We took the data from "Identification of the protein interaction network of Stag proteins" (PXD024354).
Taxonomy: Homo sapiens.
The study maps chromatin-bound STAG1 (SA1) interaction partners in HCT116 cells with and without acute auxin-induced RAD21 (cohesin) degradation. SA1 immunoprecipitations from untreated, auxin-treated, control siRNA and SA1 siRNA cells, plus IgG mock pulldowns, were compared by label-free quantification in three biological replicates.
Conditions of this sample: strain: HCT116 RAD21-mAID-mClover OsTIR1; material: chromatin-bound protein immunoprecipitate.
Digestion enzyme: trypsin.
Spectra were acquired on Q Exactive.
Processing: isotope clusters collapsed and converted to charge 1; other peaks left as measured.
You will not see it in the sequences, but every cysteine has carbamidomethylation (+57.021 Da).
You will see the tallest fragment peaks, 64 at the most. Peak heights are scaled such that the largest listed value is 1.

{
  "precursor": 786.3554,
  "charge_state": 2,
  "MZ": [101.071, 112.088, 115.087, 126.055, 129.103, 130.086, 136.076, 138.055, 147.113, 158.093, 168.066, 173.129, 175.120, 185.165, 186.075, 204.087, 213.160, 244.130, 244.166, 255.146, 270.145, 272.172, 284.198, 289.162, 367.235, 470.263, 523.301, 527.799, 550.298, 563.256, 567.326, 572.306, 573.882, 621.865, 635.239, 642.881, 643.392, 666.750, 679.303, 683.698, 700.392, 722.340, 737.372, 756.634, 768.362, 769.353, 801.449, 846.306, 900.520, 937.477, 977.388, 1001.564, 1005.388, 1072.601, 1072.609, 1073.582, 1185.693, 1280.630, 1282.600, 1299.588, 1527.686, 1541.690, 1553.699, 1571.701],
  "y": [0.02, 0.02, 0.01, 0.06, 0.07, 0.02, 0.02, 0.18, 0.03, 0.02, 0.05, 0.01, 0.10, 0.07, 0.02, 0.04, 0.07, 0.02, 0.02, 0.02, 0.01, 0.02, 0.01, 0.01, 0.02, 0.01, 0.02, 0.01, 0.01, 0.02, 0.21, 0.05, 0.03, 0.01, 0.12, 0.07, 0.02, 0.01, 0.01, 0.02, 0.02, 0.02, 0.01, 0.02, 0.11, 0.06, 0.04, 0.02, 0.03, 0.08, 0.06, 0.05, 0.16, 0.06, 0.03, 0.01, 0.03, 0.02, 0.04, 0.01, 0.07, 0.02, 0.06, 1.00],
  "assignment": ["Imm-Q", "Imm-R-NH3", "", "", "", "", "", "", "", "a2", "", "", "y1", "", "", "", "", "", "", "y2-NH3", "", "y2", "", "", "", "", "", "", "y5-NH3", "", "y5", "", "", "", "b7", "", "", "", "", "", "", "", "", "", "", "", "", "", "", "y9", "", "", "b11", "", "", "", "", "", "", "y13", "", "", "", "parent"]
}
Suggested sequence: GQSPAGDGSPEPPTPR plus a sodium ion in place of a proton (+21.982 Da), site not determined - 40%; else other - 60%
Neutral mass: 1570.696 Da